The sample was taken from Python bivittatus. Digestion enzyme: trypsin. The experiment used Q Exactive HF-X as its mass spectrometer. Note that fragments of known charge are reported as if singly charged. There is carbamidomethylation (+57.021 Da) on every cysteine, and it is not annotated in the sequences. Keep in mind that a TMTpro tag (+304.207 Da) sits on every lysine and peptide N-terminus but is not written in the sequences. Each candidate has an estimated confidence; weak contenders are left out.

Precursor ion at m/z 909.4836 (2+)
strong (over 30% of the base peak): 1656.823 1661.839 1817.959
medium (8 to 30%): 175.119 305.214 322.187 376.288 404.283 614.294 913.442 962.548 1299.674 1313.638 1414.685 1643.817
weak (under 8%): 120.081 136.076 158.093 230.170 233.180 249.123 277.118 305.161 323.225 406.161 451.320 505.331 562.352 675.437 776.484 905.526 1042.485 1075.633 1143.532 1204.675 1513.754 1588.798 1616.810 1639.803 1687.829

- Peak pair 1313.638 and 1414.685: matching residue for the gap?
  The gap equals 101.047 and corresponds to threonine (T), which has a residue mass of 101.048.

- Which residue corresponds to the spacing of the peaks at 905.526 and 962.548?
  The observed gap, 57.022, agrees with the residue mass of glycine (G), 57.021.

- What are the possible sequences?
  VTGLTEGLEYEFR
Conf.: 0.99
Other candidates: none

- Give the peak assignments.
  y1 = 175.119, y2 = 322.187, y4 = 614.294, y7 = 913.442, y8 = 1042.485, y9 = 1143.532, y11 = 1313.638, y12 = 1414.685, b1 = 404.283, b2 = 505.331, b3 = 562.352, b4 = 675.437, b5 = 776.484, b6 = 905.526, b7 = 962.548, b8 = 1075.633, b9 = 1204.675, y1-NH3 = 158.093, y2-NH3 = 305.161, a1 = 376.288, parent = 1817.959, immonium F = 120.081, immonium Y = 136.076, cleaved tag = 305.214